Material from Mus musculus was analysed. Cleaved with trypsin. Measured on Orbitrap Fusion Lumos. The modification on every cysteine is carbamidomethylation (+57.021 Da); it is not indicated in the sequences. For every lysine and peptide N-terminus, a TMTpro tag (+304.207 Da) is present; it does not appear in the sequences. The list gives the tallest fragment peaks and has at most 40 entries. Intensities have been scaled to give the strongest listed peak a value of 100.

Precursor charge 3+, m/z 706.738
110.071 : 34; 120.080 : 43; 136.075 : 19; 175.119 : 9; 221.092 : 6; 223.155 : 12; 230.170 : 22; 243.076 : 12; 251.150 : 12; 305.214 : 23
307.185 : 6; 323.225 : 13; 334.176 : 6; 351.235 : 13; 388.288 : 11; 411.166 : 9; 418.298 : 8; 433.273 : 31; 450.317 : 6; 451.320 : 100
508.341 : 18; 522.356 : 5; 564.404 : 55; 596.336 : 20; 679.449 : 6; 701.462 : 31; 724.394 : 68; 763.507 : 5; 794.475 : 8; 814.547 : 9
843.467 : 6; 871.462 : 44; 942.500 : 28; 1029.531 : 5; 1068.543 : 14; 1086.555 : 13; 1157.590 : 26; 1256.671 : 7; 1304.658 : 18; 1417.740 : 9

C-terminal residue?
Lysine, i.e. K.

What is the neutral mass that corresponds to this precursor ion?
First m/z − 1.00728, then × 3: 2117.192 Da.

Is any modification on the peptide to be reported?
No modification to report.

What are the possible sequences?
1. QYQFASGAFLHIK | near certain, 99%

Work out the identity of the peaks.
110.071: immonium H
120.080: immonium F
136.075: immonium Y
223.155: LH-CO internal
251.150: LH internal
305.214: cleaved tag
351.235: y3++
433.273: b1
451.320: y1
564.404: y2
596.336: b2
701.462: y3
724.394: b3
814.547: y4
843.467: y12++
871.462: b4
942.500: b5
1029.531: b6
1068.543: b7-H2O
1086.555: b7
1157.590: b8
1304.658: b9
1417.740: b10

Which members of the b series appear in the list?
b1, b2, b3, b4, b5, b6, b7, b8, b9 and b10.